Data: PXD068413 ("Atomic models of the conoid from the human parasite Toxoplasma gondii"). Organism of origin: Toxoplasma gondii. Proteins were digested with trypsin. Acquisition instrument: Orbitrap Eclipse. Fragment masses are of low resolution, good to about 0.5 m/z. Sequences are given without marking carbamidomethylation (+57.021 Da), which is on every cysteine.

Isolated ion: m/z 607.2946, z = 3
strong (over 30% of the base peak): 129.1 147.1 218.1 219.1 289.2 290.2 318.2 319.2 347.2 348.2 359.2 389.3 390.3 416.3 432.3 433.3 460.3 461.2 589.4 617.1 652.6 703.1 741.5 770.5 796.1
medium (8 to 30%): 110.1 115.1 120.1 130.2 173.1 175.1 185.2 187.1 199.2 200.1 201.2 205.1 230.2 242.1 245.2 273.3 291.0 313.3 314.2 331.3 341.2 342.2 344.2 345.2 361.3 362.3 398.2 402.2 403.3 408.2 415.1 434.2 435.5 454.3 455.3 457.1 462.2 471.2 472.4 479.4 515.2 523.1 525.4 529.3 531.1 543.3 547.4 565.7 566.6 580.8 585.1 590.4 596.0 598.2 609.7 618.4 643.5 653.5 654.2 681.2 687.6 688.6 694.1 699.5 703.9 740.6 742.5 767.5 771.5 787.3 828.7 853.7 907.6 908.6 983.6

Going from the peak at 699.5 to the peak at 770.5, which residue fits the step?
A difference of 71.0 is observed; it matches alanine (A), residue mass 71.0.

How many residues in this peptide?
18 amino acid residues.

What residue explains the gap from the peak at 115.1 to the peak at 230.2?
Observed 115.1, residue mass 115.0, matched to aspartate (D).

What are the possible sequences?
1) GGDGETATSHHANLIPSR (99%)

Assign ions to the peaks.
imm(H) (110.1), b2 (115.1), y1 (175.1), b3 (230.2), y3 (359.2), b5-H2O (398.2), b5 (416.3), y4-H2O or y8 2+ (454.3), y4 (472.4), y9 2+ (523.1), y10 2+ (566.6), y11 2+ (617.1), b13 2+ (618.4), y12 2+ (652.6), y6 (699.5), y13 2+ (703.1), y14 2+ (767.5), y7 (770.5), y7 13C (771.5), y15 2+ (796.1), y16 2+ (853.7), y8 (907.6), y8 13C (908.6)

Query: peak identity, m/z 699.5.
It is y6 at m/z 699.5: the last 6 residues (NLIPSR), charge 1+.

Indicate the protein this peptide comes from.
O-acyltransferase WSD1 C-terminal domain-containing protein (TGME49_255980, S8GBI9), residues 273 to 290.

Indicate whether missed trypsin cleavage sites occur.
None present.

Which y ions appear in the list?
y1, y3, y4, y6, y7, y8, y9, y10, y11, y12, y13, y14, y15 and y16.